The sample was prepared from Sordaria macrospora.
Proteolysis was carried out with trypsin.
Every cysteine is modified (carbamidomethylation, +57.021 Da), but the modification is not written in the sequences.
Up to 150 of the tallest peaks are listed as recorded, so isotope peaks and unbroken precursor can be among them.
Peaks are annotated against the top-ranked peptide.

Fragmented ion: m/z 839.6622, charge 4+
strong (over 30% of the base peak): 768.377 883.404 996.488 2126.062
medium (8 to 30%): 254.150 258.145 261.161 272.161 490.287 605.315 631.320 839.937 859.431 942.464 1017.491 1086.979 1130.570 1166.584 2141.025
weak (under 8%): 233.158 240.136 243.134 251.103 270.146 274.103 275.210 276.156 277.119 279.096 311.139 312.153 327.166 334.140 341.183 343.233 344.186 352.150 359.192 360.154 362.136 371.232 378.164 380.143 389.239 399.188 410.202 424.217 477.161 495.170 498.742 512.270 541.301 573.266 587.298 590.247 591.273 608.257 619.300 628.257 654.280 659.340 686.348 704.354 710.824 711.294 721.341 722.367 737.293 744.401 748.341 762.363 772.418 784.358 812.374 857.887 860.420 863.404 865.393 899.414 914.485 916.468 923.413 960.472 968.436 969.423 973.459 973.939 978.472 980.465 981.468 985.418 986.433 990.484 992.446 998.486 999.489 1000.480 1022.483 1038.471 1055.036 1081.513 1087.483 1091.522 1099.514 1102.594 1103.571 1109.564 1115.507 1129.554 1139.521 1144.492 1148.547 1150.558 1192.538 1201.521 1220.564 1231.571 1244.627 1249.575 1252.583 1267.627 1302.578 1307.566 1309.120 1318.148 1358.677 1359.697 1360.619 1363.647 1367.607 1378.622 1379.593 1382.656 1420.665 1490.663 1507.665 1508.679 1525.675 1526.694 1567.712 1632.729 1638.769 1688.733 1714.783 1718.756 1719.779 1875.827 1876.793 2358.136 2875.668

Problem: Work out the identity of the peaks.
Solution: 276.156 y2 +EK; 389.239 y3 +L; 490.287 y4 +T; 605.315 y5 +D; 768.377 y6 +Y; 883.404 y7 +D; 996.488 y8 +I; 498.742 y8^2; 1109.564 y9 +I; 1166.584 y10 +G; 1267.627 y11 +T; 1382.656 y12 +D; 2126.062 y18; 2358.136 y20 +TM; 1081.513 y28^3; 272.161 b3 +ISA; 371.232 b4 +V; 722.367 b7 +STY; 998.486 b9 +FE; 1099.514 b10 +T; 1490.663 b13 +MPY; 258.145 y2-18; 587.298 y5-18; 865.393 y7-18; 978.472 y8-18; 1055.036 y18-17^2; 1309.120 y22-17^2; 254.150 b3-18; 541.301 b6-18; 704.354 b7-18; 980.465 b9-18; 1115.507 b20-17^2; 343.233 a4; 243.134 internal-LE; 251.103 internal-DY-28; 274.103 internal-DTG; 277.119 internal-FE; 279.096 internal-DY; 311.139 internal-YF; 334.140 internal-STY-18; 352.150 internal-STY; 359.192 internal-AVST; 360.154 internal-FET-18; 362.136 internal-ETM; 378.164 internal-FET; 380.143 internal-YDT; 495.170 internal-DYDT; 631.320 internal-PYRVD; 744.401 internal-PYRVDI; 981.468 b9-18 isotope; 999.489 b9 isotope

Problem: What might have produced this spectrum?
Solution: ISAVSTYFETMPYRVDIDTGIIDYDTLEK
Posterior probability: 0.99

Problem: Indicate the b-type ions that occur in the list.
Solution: b3, b4, b7, b9, b10 and b13.